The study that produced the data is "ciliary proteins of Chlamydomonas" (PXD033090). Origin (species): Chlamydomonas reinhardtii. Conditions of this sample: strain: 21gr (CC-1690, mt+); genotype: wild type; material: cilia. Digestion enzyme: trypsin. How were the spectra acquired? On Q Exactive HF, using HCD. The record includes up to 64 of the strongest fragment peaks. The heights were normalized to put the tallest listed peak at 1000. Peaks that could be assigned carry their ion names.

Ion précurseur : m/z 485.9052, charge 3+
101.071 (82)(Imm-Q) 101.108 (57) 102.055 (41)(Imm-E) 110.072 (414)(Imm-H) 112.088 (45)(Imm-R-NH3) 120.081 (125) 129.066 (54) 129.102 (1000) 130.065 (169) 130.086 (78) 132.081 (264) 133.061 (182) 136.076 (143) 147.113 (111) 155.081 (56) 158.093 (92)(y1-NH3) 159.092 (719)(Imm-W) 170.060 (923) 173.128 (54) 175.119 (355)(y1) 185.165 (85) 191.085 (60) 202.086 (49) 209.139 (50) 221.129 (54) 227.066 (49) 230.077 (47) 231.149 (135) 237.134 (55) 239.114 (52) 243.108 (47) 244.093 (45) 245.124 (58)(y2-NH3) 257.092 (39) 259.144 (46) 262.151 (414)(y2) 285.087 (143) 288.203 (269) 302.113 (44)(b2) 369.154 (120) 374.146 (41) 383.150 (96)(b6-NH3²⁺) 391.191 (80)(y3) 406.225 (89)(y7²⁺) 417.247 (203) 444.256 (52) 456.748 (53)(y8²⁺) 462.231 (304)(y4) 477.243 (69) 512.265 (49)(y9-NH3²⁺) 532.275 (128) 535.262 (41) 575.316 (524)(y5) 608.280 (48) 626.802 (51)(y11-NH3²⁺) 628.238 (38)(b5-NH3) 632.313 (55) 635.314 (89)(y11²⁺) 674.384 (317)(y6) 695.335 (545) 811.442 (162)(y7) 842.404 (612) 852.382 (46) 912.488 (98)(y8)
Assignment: WDNQTHVIAESR (confident)
Calculated mass: 1454.6902 Da
Precursor mass error: +2.4 ppm
Explained intensity: 40%
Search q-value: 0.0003
Protein's organism: Chlamydomonas reinhardtii
Neutral mass: 1454.694 Da